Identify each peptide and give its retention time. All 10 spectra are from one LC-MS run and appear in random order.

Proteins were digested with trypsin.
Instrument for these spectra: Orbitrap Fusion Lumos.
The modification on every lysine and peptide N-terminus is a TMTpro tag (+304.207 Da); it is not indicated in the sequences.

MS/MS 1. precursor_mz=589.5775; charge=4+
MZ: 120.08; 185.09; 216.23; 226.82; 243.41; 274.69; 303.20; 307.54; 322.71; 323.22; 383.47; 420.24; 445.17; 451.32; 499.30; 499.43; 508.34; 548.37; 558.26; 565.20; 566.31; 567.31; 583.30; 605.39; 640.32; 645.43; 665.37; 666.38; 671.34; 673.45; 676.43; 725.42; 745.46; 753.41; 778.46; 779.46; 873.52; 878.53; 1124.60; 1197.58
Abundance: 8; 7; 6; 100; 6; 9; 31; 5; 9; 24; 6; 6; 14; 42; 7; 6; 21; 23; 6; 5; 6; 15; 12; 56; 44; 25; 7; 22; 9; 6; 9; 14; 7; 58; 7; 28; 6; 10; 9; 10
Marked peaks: 451.32 y_1 +K, 508.34 y_2 +G, 605.39 y_3 +P, 303.20 y_3++, 676.43 y_4 +A, 583.30 b_2 +YN(deam), 640.32 b_3 +G, 753.41 b_4 +L, 1197.58 b_8, 725.42 a_4, 185.09 internal-PS, 445.17 internal-PSME, 558.26 internal-PSMEI, 671.34 internal-PSMEIL
Candidate: YN(deam)GLPSMEILGQAAPGK
Posterior probability: 95%
Competing matches: none in contention
Retention time: 83.5 min

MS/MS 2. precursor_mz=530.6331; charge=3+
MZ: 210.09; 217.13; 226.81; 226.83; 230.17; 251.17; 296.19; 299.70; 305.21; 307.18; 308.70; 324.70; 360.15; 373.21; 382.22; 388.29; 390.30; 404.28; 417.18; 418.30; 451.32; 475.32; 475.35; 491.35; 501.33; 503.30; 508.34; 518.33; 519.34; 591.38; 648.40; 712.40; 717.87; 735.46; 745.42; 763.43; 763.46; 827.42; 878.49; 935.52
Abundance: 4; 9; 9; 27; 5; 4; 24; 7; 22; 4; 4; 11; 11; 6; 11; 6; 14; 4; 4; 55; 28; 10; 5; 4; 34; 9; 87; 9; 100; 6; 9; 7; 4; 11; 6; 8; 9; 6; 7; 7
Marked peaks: 451.32 y_1 +K, 508.34 y_2 +G, 712.40 y_4 +GM(ox), 827.42 y_5 +N(deam), 418.30 b_1 +I, 519.34 b_2 +T, 763.46 b_4 +PF, 878.49 b_5 +N(deam), 935.52 b_6 +G, 591.38 y_3-CH4SO, 648.40 y_4-CH4SO, 763.43 y_5-CH4SO, 501.33 b_2-H2O, 390.30 a_1, 491.35 a_2, 360.15 internal-PFN(deam), 417.18 internal-PFN(deam)G, 305.21 whole tag
Candidate: ITPFN(deam)GM(ox)GK
Posterior probability: 99%
Competing matches: none in contention
Retention time: 63.1 min

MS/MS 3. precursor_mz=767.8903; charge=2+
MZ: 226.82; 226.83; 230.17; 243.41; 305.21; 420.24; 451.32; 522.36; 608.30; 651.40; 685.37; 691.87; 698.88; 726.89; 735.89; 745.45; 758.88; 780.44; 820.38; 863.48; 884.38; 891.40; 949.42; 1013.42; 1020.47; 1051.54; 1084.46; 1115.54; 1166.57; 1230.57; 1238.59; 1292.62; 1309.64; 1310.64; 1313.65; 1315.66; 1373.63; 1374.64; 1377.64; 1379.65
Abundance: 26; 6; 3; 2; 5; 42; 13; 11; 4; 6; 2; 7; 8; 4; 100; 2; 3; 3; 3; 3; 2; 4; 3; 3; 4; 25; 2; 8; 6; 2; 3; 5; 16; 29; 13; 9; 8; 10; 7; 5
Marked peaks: 451.32 y_1 +K, 522.36 y_2 +A, 651.40 y_3 +E, 780.44 y_4 +E, 1115.54 y_7 +GMM(ox), 420.24 b_1 +N(deam), 608.30 b_3 +GM, 884.38 b_5 +M(ox)E, 1013.42 b_6 +E, 1084.46 b_7 +A, 863.48 y_5-CH4SO, 1051.54 y_7-CH4SO, 820.38 b_5-CH4SO, 949.42 b_6-CH4SO, 1020.47 b_7-CH4SO, 735.89 p-CH4SO++, 758.88 p-H2O++, 305.21 whole tag
Candidate: N(deam)GMM(ox)EEAK
Posterior probability: 98%
Competing matches: none in contention
Retention time: 39.5 min

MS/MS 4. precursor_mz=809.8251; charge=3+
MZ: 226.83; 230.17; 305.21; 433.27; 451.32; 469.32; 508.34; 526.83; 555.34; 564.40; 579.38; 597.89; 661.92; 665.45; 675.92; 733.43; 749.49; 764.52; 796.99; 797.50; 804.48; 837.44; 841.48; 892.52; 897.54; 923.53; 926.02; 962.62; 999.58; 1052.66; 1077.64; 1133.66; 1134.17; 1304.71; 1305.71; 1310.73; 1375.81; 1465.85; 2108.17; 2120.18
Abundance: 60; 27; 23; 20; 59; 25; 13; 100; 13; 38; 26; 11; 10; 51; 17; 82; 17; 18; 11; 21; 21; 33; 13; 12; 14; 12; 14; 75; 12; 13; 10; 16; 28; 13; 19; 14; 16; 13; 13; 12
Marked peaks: 451.32 y_1 +K, 564.40 y_2 +L, 665.45 y_3 +T, 764.52 y_4 +V, 962.62 y_6 +PT, 1077.64 y_7 +D, 1375.81 y_10 +GLQ, 469.32 b_3++ +SKI, 1052.66 b_4 +N(deam), 526.83 b_4++, 555.34 b_5++ +G, 675.92 b_7++ +LQ, 1465.85 b_8 +D, 733.43 b_8++, 923.53 b_12-H2O++, 305.21 whole tag
Candidate: SKIN(deam)GLQDPTVTLK
Posterior probability: 99%
Competing matches: none in contention
Retention time: 67.4 min

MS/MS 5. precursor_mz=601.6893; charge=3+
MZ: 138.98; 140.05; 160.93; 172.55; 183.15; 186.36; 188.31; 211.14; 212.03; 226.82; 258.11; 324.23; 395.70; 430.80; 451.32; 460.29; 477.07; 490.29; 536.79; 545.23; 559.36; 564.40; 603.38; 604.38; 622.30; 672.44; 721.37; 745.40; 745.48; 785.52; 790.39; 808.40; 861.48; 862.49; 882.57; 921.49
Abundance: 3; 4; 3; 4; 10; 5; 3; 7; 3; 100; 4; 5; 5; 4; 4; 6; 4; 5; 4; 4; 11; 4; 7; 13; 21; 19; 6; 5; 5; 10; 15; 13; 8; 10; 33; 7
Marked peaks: 460.29 y_4, 559.36 y_5 +V, 672.44 y_6 +L, 785.52 y_7 +I, 882.57 y_8 +P, 622.30 b_3 +SN(deam)D, 721.37 b_4 +V, 808.40 b_5 +S, 921.49 b_6 +L, 790.39 b_5-H2O, 324.23 internal-LPI
Candidate: SN(deam)DVSLPILVLTAR
Posterior probability: 95%
Competing matches: none in contention
Retention time: 89.3 min

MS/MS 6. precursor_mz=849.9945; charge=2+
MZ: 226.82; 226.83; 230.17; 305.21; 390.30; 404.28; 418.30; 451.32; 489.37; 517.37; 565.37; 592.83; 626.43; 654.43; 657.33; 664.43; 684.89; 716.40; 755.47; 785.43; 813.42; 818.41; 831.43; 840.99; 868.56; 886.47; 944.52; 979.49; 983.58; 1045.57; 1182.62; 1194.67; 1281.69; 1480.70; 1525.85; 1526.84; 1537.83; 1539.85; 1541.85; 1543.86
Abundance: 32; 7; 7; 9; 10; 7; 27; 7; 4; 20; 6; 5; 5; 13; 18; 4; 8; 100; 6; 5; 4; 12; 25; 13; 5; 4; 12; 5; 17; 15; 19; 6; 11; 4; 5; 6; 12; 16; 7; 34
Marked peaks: 716.40 y_8, 831.43 y_9 +N(deam), 944.52 y_10 +L, 1045.57 y_11 +T, 1182.62 y_12 +H, 1281.69 y_13 +V, 418.30 b_1 +L, 517.37 b_2 +V, 654.43 b_3 +H, 755.47 b_4 +T, 868.56 b_5 +L, 983.58 b_6 +N(deam), 592.83 b_9++ +GSG, 684.89 b_11++ +LA, 813.42 y_9-H2O, 390.30 a_1, 489.37 a_2, 626.43 a_3, 840.99 p-H2O++, 305.21 whole tag
Candidate: LVHTLN(deam)GSGLAVGR
Posterior probability: 99%
Competing matches: none in contention
Retention time: 60.9 min

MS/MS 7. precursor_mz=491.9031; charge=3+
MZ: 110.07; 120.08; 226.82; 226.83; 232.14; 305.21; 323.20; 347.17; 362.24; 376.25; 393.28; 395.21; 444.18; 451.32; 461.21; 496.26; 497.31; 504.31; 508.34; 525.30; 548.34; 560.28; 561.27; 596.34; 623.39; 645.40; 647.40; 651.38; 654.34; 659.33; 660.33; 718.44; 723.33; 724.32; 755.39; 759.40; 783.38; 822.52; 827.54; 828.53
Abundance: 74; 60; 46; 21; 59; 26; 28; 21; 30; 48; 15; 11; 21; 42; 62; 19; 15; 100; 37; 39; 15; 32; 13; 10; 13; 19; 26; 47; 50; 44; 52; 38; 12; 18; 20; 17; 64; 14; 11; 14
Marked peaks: 232.14 y_2 +GR, 347.17 y_3 +N(deam), 461.21 y_4 +N, 560.28 y_5 +V, 362.24 b_1 +G, 525.30 b_2 +Y, 654.34 b_3 +E, 783.38 b_4 +E, 444.18 y_4-NH3, 497.31 a_2, 755.39 a_4, 305.21 whole tag
Candidate: GYEEMVNN(deam)GR
Posterior probability: 99%
Competing matches: none in contention
Retention time: 44.7 min

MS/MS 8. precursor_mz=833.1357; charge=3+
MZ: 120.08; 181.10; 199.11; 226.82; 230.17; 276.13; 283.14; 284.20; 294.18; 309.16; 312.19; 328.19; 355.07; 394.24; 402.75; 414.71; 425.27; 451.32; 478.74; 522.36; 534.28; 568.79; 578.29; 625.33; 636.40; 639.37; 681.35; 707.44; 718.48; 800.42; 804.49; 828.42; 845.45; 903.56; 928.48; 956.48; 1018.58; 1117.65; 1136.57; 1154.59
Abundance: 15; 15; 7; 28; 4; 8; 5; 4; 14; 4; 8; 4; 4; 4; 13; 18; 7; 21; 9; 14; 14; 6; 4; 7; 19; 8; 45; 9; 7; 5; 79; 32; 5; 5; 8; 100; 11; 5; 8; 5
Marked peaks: 451.32 y_1 +K, 522.36 y_2 +A, 636.40 y_3 +N, 707.44 y_4 +A, 804.49 y_5 +P, 402.75 y_5++, 903.56 y_6 +V, 1018.58 y_7 +D, 1117.65 y_8 +V, 534.28 b_3 +GGN(deam), 681.35 b_4 +F, 828.42 b_5 +F, 956.48 b_6 +Q, 1154.59 b_8 +PT, 394.24 y_5-NH3++, 1136.57 b_8-H2O, 800.42 a_5, 928.48 a_6, 181.10 internal-PT-H2O, 199.11 internal-PT, 276.13 internal-FQ, 283.14 internal-PAN, 294.18 internal-PTI-H2O, 312.19 internal-PTI, 328.19 internal-LVD, 425.27 internal-PTIL, 639.37 internal-PTILVD, 120.08 immonium F
Candidate: GGN(deam)FFQPTILVDVPANAK
Posterior probability: 95%
Competing matches: none in contention
Retention time: 86.6 min

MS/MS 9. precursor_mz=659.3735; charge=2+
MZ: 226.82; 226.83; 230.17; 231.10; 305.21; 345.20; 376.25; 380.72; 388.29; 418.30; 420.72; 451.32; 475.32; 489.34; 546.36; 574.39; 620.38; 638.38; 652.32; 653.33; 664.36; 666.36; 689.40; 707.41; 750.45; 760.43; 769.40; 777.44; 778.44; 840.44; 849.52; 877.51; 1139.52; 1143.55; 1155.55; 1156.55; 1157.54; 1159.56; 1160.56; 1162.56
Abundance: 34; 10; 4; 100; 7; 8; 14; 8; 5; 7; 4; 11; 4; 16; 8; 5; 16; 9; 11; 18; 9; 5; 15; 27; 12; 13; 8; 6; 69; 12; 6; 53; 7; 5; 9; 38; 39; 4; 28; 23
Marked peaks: 231.10 y_2 +PD, 376.25 b_1 +A, 489.34 b_2 +L, 620.38 b_3 +M, 707.41 b_4 +S, 778.44 b_5 +A, 877.51 b_6 +V, 689.40 b_4-H2O, 760.43 b_5-H2O, 750.45 a_5, 849.52 a_6, 305.21 whole tag
Candidate: ALMSAVPIPD
Posterior probability: 99%
Competing matches: none in contention
Retention time: 83.9 min

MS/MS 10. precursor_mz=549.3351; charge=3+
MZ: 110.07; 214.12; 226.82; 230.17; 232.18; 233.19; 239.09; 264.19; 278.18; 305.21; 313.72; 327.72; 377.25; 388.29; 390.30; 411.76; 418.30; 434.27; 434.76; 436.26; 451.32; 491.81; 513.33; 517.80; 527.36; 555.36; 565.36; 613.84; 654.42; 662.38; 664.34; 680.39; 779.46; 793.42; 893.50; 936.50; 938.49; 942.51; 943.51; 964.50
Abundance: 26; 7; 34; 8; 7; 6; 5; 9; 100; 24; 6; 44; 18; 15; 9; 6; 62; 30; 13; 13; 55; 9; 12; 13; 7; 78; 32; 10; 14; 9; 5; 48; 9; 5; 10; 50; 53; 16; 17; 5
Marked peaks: 451.32 y_1 +K, 565.36 y_2 +N, 680.39 y_3 +N(deam), 779.46 y_4 +V, 893.50 y_5 +N, 418.30 b_1 +I, 555.36 b_2 +H, 278.18 b_2++, 654.42 b_3 +V, 327.72 b_3++, 377.25 b_4++ +V, 434.27 b_5++ +N, 662.38 y_3-H2O, 390.30 a_1, 527.36 a_2, 214.12 internal-VN, 110.07 immonium H, 305.21 whole tag
Candidate: IHVVNVN(deam)NK
Posterior probability: 95%
Competing matches: none in contention
Retention time: 52.9 min